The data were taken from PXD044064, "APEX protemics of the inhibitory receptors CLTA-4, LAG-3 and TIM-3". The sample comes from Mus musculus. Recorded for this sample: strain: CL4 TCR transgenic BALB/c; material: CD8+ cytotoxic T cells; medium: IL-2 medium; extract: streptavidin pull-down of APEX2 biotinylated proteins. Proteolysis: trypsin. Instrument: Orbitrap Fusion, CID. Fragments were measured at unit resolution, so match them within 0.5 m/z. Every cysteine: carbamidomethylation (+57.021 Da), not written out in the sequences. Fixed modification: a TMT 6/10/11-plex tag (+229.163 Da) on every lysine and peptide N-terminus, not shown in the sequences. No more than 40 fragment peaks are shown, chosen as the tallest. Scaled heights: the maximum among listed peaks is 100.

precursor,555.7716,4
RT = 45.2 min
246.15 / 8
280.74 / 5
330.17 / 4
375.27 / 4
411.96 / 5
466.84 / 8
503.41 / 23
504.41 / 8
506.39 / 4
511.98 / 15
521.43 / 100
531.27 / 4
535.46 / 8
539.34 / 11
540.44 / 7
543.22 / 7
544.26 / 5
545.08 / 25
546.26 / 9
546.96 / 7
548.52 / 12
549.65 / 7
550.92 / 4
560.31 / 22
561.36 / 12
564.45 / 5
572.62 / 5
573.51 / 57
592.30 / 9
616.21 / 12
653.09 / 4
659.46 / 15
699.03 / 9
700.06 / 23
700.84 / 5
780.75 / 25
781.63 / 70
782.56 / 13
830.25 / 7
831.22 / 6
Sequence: NAHSATTWS(fo)GQYVGGAEAR
Chance of being right: 20%
Other candidates: NAHS(fo)ATTWSGQYVGGAEAR [5%]; NAHSAT(fo)TWSGQYVGGAEAR [5%]; NAHSATT(fo)WSGQYVGGAEAR [5%]; another sequence or form [65%]
Neutral mass: 2219.057 Da
Explained peaks (first sequence):
246.15,y2
280.74,y6++
375.27,y3
411.96,y8++
503.41,y5
543.22,y6-NH3
560.31,y6
659.46,y7
700.06,b11++
781.63,b12++